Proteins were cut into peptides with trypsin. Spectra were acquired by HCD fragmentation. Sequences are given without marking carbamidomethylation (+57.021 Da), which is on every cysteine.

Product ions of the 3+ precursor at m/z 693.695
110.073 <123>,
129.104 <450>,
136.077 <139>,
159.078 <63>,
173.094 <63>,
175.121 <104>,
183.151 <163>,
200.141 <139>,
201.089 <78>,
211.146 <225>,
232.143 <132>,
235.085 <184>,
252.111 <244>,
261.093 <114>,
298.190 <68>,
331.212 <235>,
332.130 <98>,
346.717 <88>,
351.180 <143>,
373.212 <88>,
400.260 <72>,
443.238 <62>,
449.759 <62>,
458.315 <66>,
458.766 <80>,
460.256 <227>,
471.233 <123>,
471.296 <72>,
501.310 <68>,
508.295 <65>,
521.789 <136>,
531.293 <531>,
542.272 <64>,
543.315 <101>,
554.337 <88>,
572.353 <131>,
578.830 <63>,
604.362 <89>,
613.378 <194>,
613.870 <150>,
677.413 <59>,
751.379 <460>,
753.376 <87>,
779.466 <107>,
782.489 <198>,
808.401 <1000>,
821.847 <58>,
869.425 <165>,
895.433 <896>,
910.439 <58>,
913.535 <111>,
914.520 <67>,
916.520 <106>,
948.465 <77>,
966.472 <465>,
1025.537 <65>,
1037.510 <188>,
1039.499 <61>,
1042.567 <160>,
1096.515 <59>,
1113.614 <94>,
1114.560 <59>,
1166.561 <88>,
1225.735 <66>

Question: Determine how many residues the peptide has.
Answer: Residue count: 21.

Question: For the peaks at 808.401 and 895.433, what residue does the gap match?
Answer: A gap of 87.032 fits serine (S), residue mass 87.032.

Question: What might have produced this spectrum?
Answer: AKTGLTPLMEAASGGYAEVGR
Confidence: confident
Runners-up: none

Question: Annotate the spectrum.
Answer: 808.401 y(8), 895.433 y(9), 531.293 y(5), 966.472 y(10), 751.379 y(7), 331.212 y(3), 460.256 y(4), 211.146 int PL, 782.489 b(8), 1037.510 y(11), 183.151 int PL-CO, 1042.567 b(10), 136.077 imm(Y), 200.141 b(2), 521.789 b(10)++, 232.143 y(2), 471.233 int PLME, 261.093 int ME, 913.535 b(9), 175.121 y(1), 332.130 int MEA, 1113.614 b(11), 554.337 b(6)-H2O, 1166.561 y(12), 373.212 int TGLT, 201.089 int EA, 948.465 y(10)-H2O, 400.260 int KTGL, 471.296 b(5), 1025.537 b(10)-NH3, 542.272 int PLMEA, 159.078 int TG, 173.094 int EA-CO, 443.238 int TPLM

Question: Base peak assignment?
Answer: The signal at m/z 808.401 corresponds to y(8), namely the last 8 residues (GGYAEVGR), charge 1+.